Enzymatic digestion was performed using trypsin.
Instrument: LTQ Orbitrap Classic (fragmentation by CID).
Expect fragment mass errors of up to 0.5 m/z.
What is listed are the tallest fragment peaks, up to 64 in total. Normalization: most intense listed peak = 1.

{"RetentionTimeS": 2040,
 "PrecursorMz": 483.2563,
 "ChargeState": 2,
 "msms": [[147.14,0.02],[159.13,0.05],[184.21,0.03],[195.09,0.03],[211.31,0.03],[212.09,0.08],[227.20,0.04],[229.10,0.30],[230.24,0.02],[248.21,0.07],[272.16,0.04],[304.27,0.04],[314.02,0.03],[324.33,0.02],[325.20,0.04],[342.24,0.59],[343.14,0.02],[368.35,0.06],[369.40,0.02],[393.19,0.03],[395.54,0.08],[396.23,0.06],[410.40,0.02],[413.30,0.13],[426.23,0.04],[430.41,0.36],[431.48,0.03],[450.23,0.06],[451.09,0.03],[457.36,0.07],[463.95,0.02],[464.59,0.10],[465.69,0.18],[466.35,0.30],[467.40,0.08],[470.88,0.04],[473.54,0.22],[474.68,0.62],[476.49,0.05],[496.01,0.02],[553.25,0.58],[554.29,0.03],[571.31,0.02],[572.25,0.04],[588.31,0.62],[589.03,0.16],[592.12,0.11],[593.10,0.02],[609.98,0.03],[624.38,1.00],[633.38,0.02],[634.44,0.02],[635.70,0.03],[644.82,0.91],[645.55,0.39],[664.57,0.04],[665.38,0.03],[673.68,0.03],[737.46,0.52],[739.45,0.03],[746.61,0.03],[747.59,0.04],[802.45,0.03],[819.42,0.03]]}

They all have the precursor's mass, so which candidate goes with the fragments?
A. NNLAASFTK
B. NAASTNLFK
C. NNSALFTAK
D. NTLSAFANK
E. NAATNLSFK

Candidate A: NNLAASFTK.

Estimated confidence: very high
Explained peaks: 624.38 -> y6, 474.68 -> precursor-H2O(2+), 342.24 -> b3, 553.25 -> y5, 737.46 -> y7, 229.10 -> b2, 466.35 -> b5-H2O, 413.30 -> b4, 212.09 -> b2-NH3, 248.21 -> y2, 396.23 -> b4-NH3, 325.20 -> b3-NH3, 802.45 -> b8-NH3, 819.42 -> b8, 571.31 -> b6, 147.14 -> y1